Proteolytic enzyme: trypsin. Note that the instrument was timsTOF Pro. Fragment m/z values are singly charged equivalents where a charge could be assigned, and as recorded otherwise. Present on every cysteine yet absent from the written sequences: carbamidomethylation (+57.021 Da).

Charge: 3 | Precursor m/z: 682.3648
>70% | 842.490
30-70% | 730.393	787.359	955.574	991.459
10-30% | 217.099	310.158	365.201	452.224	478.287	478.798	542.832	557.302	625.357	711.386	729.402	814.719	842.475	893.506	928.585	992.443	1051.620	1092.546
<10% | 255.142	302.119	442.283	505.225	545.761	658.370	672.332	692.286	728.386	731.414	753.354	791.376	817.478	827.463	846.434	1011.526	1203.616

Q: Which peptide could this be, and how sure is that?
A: RPFGISALIVGFDDDGIPR
Estimated confidence: 99%
Close rivals: none

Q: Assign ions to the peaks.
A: 842.490 [b8] | 787.359 [y7] | 955.574 [b9] | 991.459 [y9] | 478.287 [b9++] | 729.402 [b7] | 557.302 [y5] | 365.201 [b7++] | 711.386 [b7-H2O] | 442.283 [y4] | 255.142 [y2-NH3] | 545.761 [y10++] | 658.370 [b6] | 672.332 [y6] | 1203.616 [y11]

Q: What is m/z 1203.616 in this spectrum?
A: It is y11 at m/z 1203.616: the last 11 residues (IVGFDDDGIPR), charge 1+.

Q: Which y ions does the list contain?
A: y4, y5, y6, y7, y9, y10 and y11.

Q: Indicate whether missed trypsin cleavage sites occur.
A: None present.

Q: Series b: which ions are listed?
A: b6, b7, b8 and b9.